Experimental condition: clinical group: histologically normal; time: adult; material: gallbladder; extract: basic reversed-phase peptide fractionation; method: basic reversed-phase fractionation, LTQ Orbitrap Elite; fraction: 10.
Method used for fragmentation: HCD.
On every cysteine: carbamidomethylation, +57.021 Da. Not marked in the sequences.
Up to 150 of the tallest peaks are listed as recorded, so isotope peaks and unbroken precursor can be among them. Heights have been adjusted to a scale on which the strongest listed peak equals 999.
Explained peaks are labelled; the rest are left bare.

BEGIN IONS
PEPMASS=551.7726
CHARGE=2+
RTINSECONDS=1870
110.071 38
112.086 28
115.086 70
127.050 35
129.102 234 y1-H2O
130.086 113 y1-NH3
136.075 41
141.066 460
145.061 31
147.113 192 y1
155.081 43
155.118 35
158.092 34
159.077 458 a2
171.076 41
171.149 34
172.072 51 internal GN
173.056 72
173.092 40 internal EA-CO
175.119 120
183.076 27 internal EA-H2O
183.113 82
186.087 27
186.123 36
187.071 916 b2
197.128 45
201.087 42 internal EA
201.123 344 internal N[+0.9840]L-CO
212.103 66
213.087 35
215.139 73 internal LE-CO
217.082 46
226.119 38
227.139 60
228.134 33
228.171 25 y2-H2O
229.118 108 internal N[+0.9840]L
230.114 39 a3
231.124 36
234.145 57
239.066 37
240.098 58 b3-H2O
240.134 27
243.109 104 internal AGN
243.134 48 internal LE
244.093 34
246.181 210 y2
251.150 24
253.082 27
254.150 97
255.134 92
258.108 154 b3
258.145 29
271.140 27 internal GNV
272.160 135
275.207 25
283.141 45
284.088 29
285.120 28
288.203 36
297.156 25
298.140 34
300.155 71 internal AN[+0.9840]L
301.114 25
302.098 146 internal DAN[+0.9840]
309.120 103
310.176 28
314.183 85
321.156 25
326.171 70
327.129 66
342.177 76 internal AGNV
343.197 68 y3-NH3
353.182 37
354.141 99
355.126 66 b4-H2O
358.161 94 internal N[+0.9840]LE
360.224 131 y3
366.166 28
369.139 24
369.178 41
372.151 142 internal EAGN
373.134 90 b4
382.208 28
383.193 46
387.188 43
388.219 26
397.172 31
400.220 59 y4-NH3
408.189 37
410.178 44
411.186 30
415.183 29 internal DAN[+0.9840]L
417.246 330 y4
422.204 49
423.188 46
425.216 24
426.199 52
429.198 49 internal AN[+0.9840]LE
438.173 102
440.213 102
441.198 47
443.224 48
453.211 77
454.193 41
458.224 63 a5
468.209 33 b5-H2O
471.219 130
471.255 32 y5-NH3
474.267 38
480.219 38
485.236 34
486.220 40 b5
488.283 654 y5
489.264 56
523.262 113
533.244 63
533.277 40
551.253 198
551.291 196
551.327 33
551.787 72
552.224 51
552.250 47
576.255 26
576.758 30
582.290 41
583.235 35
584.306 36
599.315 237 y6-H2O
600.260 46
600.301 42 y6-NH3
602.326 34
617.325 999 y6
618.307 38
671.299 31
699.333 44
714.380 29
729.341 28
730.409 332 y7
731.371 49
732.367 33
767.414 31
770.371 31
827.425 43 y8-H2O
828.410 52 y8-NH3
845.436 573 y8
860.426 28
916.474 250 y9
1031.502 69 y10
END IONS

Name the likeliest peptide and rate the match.
* ADAN[+0.9840]LEAGNVK, almost certain